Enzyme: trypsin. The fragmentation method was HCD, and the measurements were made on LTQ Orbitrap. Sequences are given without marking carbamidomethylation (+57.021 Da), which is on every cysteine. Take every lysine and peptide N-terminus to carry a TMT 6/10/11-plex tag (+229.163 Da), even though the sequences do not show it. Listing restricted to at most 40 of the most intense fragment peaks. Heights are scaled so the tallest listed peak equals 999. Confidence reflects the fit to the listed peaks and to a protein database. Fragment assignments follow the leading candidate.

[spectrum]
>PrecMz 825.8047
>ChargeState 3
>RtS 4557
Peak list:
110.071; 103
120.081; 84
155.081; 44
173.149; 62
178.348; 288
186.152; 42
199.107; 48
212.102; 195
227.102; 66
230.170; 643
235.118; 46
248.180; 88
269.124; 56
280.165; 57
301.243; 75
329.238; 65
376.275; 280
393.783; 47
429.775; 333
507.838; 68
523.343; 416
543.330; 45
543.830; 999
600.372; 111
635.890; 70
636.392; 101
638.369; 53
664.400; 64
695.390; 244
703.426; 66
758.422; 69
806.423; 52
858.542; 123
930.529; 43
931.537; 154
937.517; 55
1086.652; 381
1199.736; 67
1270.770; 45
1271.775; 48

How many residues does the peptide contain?
Its length is 17 residues.

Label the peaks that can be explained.
  376.275 y1
  523.343 y2
  638.369 y3
  695.390 y4
  937.517 y6
  329.238 b1
  858.542 b4
  429.775 b4 2+
  1086.652 b6
  543.830 b6 2+
  1199.736 b7
  600.372 b7 2+
  1270.770 b8
  635.890 b8 2+
  664.400 b9 2+
  806.423 y5-H2O
  301.243 a1
  155.081 internal GP
  212.102 internal PN
  269.124 internal GPN
  120.081 imm F
  230.170 intact tag
  636.392 b8 2+ isotope
  1271.775 b8 isotope

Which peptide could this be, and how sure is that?
- VKGDLDIAGPNLEGDFK	very strong

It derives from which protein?
Neuroblast differentiation-associated protein AHNAK (AHNAK, Q09666, Homo sapiens), residues 3429 to 3445.

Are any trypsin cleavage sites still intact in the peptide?
It contains 1, located after K2.